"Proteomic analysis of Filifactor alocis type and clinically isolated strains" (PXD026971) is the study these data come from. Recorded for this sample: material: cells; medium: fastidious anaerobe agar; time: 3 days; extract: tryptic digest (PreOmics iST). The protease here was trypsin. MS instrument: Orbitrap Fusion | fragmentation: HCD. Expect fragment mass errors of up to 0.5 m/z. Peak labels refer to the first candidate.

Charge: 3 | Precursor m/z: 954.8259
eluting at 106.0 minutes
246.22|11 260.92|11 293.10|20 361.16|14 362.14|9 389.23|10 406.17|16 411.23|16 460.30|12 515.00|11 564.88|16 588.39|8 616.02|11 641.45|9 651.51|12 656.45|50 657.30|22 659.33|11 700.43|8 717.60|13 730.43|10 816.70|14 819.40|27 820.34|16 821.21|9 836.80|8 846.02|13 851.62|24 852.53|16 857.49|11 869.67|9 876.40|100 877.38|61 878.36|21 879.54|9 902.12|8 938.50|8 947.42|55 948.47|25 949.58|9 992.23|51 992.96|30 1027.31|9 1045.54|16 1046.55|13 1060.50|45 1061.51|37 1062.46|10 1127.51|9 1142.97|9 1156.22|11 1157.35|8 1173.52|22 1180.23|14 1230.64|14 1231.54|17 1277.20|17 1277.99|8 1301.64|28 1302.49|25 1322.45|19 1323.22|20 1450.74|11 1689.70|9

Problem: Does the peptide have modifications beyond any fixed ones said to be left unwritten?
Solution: Nope.

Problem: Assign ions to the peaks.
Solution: y2+ +VK 246.22; y3+ +D 361.16; y4+ +V 460.30; y6+ +PV 656.45; y7+ +Y 819.40; y8+ +G 876.40; y9+ +A 947.42; y10+ +L 1060.50; y12+ +GI 1230.64; b2+ +EY 293.10; b3+ +I 406.17; b6+ +GPV 659.33; b11+ 1173.52; b17+ 1689.70; b18++ +I 902.12; y12++ or b12++ 616.02; y13++ or b13++ 651.51; b16++ or y16++ 816.70; b10+ or y21++ 1045.54; y13+ or b13+ 1301.64; y6+ 13C 657.30; y7+ 13C 820.34; y8+ 13C 877.38; y9+ 13C 948.47; y10+ 13C 1061.51

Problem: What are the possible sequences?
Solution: EYIGPVDTGIQGAMEAGILAGYPVVDVK (prob. 99%)

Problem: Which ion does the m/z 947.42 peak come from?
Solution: The peak at m/z 947.42 is assigned to y9+, which represents the last 9 residues (AGYPVVDVK), charge 1+.

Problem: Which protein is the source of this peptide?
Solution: Elongation factor G (fusA, D6GR12), residues 534 to 561.

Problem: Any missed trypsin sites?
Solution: Zero.

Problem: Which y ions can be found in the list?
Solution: y2, y3, y4, y6, y7, y8, y9, y10 and y12.